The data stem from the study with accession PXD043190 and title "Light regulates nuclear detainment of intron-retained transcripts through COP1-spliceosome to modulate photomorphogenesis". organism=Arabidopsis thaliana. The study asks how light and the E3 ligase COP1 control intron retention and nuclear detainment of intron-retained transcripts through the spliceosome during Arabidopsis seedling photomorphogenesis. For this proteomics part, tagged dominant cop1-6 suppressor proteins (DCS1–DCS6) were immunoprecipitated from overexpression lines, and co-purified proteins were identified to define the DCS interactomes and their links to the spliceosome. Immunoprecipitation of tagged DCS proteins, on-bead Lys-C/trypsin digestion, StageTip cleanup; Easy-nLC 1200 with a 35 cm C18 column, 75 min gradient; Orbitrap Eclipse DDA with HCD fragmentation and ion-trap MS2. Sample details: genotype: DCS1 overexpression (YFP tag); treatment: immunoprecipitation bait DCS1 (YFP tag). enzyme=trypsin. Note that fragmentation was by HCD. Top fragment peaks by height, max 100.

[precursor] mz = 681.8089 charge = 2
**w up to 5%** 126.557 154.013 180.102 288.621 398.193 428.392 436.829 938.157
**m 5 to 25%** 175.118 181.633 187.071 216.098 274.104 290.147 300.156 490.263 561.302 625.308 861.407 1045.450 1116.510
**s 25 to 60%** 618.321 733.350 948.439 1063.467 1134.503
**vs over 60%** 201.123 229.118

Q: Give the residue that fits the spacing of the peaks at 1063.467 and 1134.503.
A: The residue mass of alanine (A) is 71.037, which matches the gap of 71.036.

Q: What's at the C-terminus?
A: Arginine, R.

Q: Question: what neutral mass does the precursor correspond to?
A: The value is 1361.603 Da, the product of (m/z − 1.00728) and 2.

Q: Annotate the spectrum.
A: y1 +R at 175.118 | y2 +D at 290.147 | y4 +SI at 490.263 | y5 +A at 561.302 | y6 +G at 618.321 | y7 +D at 733.350 | y8 +Q at 861.407 | y9 +S at 948.439 | y10 +D at 1063.467 | y11 +A at 1134.503 | b2 +DL at 229.118 | b3 +A at 300.156 | y10-H2O at 1045.450 | a2 at 201.123 | internal-AD at 187.071 | internal-SQ at 216.098 | internal-ADS at 274.104

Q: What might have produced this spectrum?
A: {"DLADSQDGASIDR": "99%"}